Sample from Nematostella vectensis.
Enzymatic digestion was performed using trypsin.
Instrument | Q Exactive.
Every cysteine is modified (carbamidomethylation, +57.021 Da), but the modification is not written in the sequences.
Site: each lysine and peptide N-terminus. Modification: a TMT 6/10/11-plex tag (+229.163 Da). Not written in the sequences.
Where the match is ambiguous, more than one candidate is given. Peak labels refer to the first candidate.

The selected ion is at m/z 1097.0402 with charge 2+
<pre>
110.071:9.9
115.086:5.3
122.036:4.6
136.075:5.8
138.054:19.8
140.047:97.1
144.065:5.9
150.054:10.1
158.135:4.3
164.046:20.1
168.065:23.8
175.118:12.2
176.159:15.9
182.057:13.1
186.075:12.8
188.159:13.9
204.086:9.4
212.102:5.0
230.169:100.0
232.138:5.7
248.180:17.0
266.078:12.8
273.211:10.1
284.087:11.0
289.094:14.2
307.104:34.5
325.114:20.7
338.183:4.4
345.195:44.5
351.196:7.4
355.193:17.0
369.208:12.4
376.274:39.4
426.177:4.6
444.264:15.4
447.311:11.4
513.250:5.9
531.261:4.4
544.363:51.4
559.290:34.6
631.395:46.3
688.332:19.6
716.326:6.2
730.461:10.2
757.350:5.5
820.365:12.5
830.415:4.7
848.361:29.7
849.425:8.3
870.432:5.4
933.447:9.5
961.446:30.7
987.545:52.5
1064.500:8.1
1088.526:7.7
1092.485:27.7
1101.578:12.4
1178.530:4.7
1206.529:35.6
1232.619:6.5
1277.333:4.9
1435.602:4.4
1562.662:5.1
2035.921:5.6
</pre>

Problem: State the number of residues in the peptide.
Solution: 15 residues.

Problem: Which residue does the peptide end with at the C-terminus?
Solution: The residue is lysine (K).

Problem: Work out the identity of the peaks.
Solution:
376.274 y1
447.311 y2
544.363 y3
631.395 y4
730.461 y5
987.545 y7
1101.578 y8
1232.619 y9
345.195 b1
444.264 b2
559.290 b3
688.332 b4
848.361 b5
961.446 b6
1092.485 b7
1206.529 b8
820.365 a5
933.447 a6
1178.530 a8
1088.526 precursor-NH3^2+
212.102 internal NP
355.193 internal VSPA
230.169 tag ion

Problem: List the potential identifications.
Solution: DVDECLMNPCVSPAK
Estimated confidence: 99%

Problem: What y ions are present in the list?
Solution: y1, y2, y3, y4, y5, y7, y8 and y9.

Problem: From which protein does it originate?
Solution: Uncharacterized protein (NEMVEDRAFT_v1g212, A7SBZ1), residues 40 to 54.

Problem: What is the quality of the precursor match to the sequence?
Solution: Compared with the calculated m/z (1097.0413), the error amounts to -1.0 ppm.